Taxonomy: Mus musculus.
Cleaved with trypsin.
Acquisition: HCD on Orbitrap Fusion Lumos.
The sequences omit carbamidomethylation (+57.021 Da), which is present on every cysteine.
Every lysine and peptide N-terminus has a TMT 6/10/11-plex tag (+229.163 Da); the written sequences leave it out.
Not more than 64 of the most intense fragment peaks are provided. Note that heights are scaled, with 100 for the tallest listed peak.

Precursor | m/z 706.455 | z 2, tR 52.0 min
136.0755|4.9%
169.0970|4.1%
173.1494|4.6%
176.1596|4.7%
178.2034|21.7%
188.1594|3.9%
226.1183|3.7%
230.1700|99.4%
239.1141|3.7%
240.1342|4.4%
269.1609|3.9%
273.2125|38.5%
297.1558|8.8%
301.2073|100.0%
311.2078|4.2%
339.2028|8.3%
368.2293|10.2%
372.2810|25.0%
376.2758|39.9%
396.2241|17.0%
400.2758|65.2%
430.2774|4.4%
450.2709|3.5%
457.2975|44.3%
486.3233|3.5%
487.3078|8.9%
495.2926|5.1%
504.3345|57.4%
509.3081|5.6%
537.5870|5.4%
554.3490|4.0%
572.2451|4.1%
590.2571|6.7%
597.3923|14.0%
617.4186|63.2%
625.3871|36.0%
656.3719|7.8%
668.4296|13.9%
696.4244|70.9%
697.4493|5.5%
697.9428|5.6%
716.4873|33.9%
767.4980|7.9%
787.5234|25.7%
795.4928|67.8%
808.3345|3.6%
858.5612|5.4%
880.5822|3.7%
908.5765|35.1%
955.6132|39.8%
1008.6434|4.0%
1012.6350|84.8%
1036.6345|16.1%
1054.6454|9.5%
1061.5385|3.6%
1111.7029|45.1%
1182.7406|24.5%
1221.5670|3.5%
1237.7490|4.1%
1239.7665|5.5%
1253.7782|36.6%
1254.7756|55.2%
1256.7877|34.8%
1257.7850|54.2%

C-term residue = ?
K = lysine.

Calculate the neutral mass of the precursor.
The neutral mass is 1410.895 Da, from (m/z − 1.00728) × 2.

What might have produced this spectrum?
1. AVGPAAVIQK	confident

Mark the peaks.
169.0970 = internal PA | 226.1183 = internal GPA | 230.1700 = tag ion | 240.1342 = internal PAA | 273.2125 = a1 | 297.1558 = internal GPAA | 301.2073 = b1 | 339.2028 = internal PAAV | 372.2810 = a2 | 376.2758 = y1 | 400.2758 = b2 | 457.2975 = b3 | 486.3233 = y2-H2O | 487.3078 = y2-NH3 | 504.3345 = y2 | 554.3490 = b4 | 597.3923 = a5 | 617.4186 = y3 | 625.3871 = b5 | 668.4296 = a6 | 696.4244 = b6 | 697.4493 = prec-H2O²⁺ | 697.9428 = prec-NH3²⁺ | 716.4873 = y4 | 767.4980 = a7 | 787.5234 = y5 | 795.4928 = b7 | 858.5612 = y6 | 880.5822 = a8 | 908.5765 = b8 | 955.6132 = y7 | 1008.6434 = a9 | 1012.6350 = y8 | 1036.6345 = b9 | 1111.7029 = y9

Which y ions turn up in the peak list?
y1, y2, y3, y4, y5, y6, y7, y8 and y9.

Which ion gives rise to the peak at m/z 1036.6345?
m/z 1036.6345 corresponds to b9, i.e. the first 9 residues (AVGPAAVIQ), charge 1+.